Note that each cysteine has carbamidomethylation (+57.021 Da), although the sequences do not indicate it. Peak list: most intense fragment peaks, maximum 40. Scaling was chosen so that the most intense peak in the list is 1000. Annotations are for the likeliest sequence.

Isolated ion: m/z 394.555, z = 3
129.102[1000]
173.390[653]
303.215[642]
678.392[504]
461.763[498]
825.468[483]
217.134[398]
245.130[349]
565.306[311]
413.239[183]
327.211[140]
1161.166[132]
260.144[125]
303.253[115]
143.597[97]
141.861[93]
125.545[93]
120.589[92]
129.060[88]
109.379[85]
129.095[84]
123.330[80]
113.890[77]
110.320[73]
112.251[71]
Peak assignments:
303.215,y(2)
565.306,y(4)
678.392,y(5)
825.468,y(6)
413.239,y(6)++
461.763,y(7)++
260.144,b(2)
143.597,y(2)-NH3++
217.134,internal PF-CO
245.130,internal PF
Putative peptide: MKPFIFDKR (almost certain, 99%)
Modifications: none
Molecular formula: C56H88N14O12S
Calculated monoisotopic mass: 1180.6427 Da
Cleavages seen: 5 of 8
Residues the ladder does not order: M1-K2, F6-D7, K8-R9

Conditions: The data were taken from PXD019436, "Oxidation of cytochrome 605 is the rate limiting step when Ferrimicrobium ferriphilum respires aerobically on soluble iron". Sample species: Ferrimicrobium acidiphilum DSM 19497. Recorded for this sample: run type: fraction series; strain: DSM 19497; material: cells; fraction: basic reverse phase fraction 03. Digested with trypsin. Acquisition details: instrument Orbitrap Fusion, fragmentation HCD.